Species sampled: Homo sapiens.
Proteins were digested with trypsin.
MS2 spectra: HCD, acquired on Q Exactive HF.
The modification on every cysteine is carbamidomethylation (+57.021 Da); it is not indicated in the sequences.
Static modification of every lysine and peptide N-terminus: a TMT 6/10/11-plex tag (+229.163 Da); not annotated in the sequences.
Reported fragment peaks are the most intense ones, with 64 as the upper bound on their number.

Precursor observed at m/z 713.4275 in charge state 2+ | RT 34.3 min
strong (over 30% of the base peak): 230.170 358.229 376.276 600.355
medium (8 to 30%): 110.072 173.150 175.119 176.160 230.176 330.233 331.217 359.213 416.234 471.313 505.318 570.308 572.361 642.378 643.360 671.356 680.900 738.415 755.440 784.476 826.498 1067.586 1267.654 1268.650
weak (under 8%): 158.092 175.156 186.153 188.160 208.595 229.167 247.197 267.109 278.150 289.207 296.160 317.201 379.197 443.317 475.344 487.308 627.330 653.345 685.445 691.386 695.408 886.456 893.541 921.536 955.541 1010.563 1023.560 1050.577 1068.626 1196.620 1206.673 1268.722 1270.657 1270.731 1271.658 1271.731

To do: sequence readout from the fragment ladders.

The precursor at m/z 713.4275, charge 2+, has a neutral mass of 1424.840 Da.

For the y series, read from the C-terminus and start from water plus a proton (19.018):
y1 376.276: +357.258 = K(+229.16)
y2 505.318: +129.042 = E
y3 642.378: +137.060 = H
y5 826.498: +184.120 = a gap, perhaps A + L/I
y6 955.541: +129.043 = E
y7 1068.626: +113.085 = L/I
From the final y ion to the full peptide (MH+): 357.22 = Q with the terminal +229.16

The b ladder begins at 1.007 (a proton) and is read from the N-terminus:
b1 358.229: +357.222 = Q with the terminal +229.16
b2 471.313: +113.084 = L/I
b3 600.355: +129.042 = E
b5 784.476: +184.121 = a gap, perhaps A + L/I
b6 921.536: +137.060 = H
b7 1050.577: +129.041 = E
Beyond the last b ion, up to the whole peptide (MH+, less water): 357.26 = K(+229.16)

Reading, N- to C-terminus: QLE(184.121 Da)HEK (unresolved stretches are given as masses). Leu and Ile weigh the same, so both are written L.

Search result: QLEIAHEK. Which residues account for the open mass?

The gap of 184.121 is IA, calculated 184.121.
The peptide's calculated mass is 1424.839 Da.

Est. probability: 0.99
Peak identities:
* 230.170 = cleaved tag
* 600.355 = b3
* 376.276 = y1
* 358.229 = b1
* 784.476 = b5
* 642.378 = y3
* 505.318 = y2
* 330.233 = a1
* 471.313 = b2
* 110.072 = immonium H
* 826.498 = y5
* 572.361 = a3
* 921.536 = b6
* 1050.577 = b7
* 955.541 = y6
* 695.408 = y4-18
* 443.317 = a2
* 1068.626 = y7
* 893.541 = a6
* 487.308 = y2-18